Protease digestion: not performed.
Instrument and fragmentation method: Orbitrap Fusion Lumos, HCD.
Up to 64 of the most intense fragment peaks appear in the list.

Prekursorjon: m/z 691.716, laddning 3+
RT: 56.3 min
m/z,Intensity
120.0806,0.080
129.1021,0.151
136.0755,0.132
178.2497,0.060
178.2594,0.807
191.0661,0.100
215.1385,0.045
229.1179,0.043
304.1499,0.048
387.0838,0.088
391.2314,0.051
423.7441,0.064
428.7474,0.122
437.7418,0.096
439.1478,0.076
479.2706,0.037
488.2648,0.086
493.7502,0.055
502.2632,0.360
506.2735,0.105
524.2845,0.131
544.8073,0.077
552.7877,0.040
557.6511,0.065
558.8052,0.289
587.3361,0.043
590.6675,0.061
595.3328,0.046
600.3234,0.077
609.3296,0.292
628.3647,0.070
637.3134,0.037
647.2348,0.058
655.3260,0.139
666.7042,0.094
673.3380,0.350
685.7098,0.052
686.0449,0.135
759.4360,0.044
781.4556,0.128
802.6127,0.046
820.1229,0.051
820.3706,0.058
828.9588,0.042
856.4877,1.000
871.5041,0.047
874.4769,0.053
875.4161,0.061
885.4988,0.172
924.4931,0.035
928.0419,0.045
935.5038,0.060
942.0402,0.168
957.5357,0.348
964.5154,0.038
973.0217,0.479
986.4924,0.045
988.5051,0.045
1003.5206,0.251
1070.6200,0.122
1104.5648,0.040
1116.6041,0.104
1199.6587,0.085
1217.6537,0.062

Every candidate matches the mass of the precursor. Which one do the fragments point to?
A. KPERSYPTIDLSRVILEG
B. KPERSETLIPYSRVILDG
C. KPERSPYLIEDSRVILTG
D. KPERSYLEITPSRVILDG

D, namely KPERSYLEITPSRVILDG. Matches (b and y ions) = 2 for A, 8 for B, 2 for C and 22 for D.

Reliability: 99%
Explained peaks: 136.0755 [imm Y] | 191.0661 [y2] | 215.1385 [internal IT] | 229.1179 [internal LD] | 304.1499 [y3] | 428.7474 [y8++] | 437.7418 [b7++] | 479.2706 [y9++] | 493.7502 [b8-NH3++] | 502.2632 [b8++] | 558.8052 [b9++] | 609.3296 [b10++] | 685.7098 [precursor-H2O+++] | 686.0449 [precursor-NH3+++] | 759.4360 [y7] | 828.9588 [b14++] | 856.4877 [y8] | 874.4769 [b7] | 885.4988 [b15++] | 924.4931 [y16++] | 942.0402 [b16++] | 957.5357 [y9] | 964.5154 [y17-NH3++] | 973.0217 [y17++] | 986.4924 [b8-NH3] | 1003.5206 [b8] | 1070.6200 [y10] | 1116.6041 [b9] | 1199.6587 [y11] | 1217.6537 [b10]